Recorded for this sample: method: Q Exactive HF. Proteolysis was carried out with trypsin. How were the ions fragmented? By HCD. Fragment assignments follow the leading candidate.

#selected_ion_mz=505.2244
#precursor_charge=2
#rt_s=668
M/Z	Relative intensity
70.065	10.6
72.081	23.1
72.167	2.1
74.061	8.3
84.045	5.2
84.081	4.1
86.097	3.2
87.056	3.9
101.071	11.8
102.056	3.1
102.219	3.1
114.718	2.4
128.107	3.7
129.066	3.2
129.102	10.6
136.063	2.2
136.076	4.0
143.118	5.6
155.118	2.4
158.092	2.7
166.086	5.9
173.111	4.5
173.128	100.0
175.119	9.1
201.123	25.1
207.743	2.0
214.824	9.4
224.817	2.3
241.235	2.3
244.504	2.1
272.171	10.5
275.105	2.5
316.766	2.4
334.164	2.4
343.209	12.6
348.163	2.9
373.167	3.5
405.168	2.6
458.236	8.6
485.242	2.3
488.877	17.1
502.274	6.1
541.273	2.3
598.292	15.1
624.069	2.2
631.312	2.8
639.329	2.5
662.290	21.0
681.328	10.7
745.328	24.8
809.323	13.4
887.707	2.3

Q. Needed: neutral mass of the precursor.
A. Evaluating 2 × (m/z − 1.00728) gives 1008.434 Da.

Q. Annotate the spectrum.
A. 70.065 is immonium P, 72.081 is immonium V, 74.061 is a1, 158.092 is y1-NH3, 173.128 is a2, 175.119 is y1, 201.123 is b2, 272.171 is y2, 343.209 is y3, 348.163 is b3, 373.167 is y7-CH4SO 2+, 405.168 is y7 2+, 458.236 is y4, 541.273 is y5-CH4SO, 598.292 is y6-CH4SO, 662.290 is y6, 745.328 is y7-CH4SO, 809.323 is y7

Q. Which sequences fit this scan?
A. TVM[+15.9949]GM[+15.9949]DAPR [99%]

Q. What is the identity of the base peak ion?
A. That's a2 at m/z 173.128, in other words the first 2 residues (TV), charge 1+, minus CO.

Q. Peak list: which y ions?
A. y1, y2, y3, y4, y6 and y7.